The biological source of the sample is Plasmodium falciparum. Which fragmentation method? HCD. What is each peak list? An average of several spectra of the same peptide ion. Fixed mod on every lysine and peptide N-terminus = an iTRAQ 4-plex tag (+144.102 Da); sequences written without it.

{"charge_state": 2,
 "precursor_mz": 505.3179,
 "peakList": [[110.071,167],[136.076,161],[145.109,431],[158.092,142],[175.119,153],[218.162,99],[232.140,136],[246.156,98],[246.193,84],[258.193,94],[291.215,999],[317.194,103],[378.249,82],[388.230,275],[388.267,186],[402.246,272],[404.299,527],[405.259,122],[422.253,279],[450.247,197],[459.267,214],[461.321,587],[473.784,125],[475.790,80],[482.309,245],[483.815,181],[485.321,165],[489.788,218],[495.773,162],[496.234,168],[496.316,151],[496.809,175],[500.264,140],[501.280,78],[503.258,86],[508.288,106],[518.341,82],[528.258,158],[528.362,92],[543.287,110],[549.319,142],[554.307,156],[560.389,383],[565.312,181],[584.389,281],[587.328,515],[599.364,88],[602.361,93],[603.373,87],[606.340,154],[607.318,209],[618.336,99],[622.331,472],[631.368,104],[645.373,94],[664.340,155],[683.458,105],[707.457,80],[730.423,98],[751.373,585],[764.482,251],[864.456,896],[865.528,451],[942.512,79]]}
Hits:
  TGFVGLK - 99%
Chemical formula: C42[13C]6H80N10[15N]2O11
Backbone bonds with an ion: 6 of 6
Stretches of unproven order: none
Ions assigned: 145.109 is whole tag | 218.162 is a1 | 246.156 is b1 | 291.215 is y1 | 404.299 is y2 | 422.253 is a3 | 450.247 is b3 | 461.321 is y3 | 496.316 is prec-H2O 2+ | 496.809 is prec-NH3 2+ | 549.319 is b4 | 560.389 is y4 | 606.340 is b5 | 707.457 is y5 | 764.482 is y6